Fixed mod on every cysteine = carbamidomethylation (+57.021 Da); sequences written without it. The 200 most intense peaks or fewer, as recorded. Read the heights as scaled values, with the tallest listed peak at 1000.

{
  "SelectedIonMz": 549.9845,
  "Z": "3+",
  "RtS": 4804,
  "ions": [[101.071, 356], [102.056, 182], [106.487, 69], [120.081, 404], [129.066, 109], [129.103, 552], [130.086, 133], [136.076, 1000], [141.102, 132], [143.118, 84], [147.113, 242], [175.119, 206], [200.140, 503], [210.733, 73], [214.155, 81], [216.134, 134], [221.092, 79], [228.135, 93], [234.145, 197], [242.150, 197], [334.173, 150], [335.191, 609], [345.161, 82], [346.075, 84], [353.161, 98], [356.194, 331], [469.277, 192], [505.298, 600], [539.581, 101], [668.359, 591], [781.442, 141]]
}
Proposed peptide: NLQIIEGVLYGITSK
Estimated probability: 99%
Modified residues: none
Formula: C75H126N18O23
Calculated monoisotopic mass: 1646.9243 Da
Precursor mass error: +4.5 ppm
Intensity explained: 80%
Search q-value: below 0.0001
Order taken from the database: N1-L2, I5-V8, G11-I12
Explained peaks:
ion	m/z
y1	147.113
y2	234.145
y3	335.191
y5	505.298
y6	668.359
y7	781.442
b2	228.135
b3	356.194
b4	469.277
y1-H2O	129.103
y1-NH3	130.086
y2-H2O	216.134
a2	200.140
int LQ-CO	214.155
int YG	221.092
int LQ	242.150
Imm-Q	101.071
Imm-E	102.056
Imm-Y	136.076

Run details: Experimental condition: material: cell pellet. Protein cleavage by trypsin. Which instrument? Q Exactive.